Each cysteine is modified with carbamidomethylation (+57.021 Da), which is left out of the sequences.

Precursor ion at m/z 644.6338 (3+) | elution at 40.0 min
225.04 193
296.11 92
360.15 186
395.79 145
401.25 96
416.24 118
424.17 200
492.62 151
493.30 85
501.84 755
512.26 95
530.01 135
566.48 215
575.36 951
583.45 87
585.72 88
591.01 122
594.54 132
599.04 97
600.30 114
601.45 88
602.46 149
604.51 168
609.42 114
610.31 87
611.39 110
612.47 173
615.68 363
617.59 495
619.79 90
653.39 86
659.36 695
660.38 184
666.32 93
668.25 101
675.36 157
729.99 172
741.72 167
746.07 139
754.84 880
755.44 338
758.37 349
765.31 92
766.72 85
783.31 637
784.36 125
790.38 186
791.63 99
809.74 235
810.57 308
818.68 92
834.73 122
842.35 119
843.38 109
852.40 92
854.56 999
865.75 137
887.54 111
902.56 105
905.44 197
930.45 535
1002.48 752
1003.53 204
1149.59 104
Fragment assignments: 675.36 (y6) | 790.38 (y7 +D) | 395.79 (y7++) | 905.44 (y8 +D) | 1002.48 (y9 +P) | 501.84 (y9++) | 1149.59 (y10 +F) | 575.36 (y10++) | 754.84 (y13++ +PFD) | 854.56 (y15++ +AQ) | 615.68 (y16+++ +H) | 225.04 (b2 +SH) | 296.11 (b3 +A) | 424.17 (b4 +Q) | 668.25 (b6 +PF) | 783.31 (b7 +D) | 930.45 (b8 +F) | 765.31 (b7-H2O) | 784.36 (b7 isotope) | 1003.53 (y9 isotope)
Match: SHAQPFDFPDDSQNAKK 0.99
Chemical formula: C84H122N24O29; Matched intensity: 52%; Cleavages seen: 10 of 16; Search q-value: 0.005; Taxon: Mus musculus; Observed mass: 1930.880 Da; Order not shown by the fragments: P5-F6, S12-K17

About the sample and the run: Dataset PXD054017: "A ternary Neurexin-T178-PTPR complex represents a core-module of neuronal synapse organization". Species listed for the study: Mus musculus and Rattus norvegicus. Protein digestion was performed with trypsin. Which fragmentation method? CID. Fragment m/z values are accurate only to about 0.5.